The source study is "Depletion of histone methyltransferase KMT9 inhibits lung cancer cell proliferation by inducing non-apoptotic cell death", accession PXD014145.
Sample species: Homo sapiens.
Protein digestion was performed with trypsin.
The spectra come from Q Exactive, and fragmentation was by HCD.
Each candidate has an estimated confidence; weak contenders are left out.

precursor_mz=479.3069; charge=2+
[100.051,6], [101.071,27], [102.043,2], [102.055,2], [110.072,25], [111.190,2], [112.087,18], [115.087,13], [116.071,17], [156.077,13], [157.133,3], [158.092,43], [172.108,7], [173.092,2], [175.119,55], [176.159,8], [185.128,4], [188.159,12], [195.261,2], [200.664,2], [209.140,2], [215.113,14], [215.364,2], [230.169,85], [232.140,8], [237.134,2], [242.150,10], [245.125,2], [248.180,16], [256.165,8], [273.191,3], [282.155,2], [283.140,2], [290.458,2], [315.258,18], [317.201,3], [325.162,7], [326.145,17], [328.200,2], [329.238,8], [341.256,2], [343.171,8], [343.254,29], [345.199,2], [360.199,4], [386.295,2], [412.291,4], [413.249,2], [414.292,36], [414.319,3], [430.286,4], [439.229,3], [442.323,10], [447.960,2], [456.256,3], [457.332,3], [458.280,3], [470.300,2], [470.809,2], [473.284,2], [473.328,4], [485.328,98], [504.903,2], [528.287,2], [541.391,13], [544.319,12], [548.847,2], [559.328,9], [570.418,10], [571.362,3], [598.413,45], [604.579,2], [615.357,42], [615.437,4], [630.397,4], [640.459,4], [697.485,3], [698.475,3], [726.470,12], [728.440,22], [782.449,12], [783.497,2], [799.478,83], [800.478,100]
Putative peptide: [+229.1629]-LAALQGR 99%
Calculated mass: 956.5970 Da; Precursor mass error: +2.3 ppm; Cleavages seen: 6 of 6
Fragment assignments: 101.071 (Imm-Q), 112.087 (Imm-R-NH3), 157.133 (internal AL-CO), 158.092 (y1-NH3), 175.119 (y1), 185.128 (internal AL), 215.113 (y2-NH3), 230.169 (cleaved tag), 232.140 (y2), 242.150 (internal LQ), 256.165 (internal AAL), 315.258 (a1), 343.171 (y3-NH3), 343.254 (b1), 360.199 (y3), 386.295 (a2), 414.292 (b2), 456.256 (y4-NH3), 457.332 (a3), 470.300 (precursor-H2O²⁺), 473.284 (y4), 485.328 (b3), 544.319 (y5), 570.418 (a4), 598.413 (b4), 615.357 (y6), 698.475 (a5), 726.470 (b5), 783.497 (b6)
Apparently also in the isolation window: [+229.1629]-VIVVGSR, charge 2, m/z 479.82; its peaks: 442.323 (b2), 541.391 (b3), 630.397 (y6), 640.459 (b4), 697.485 (b5)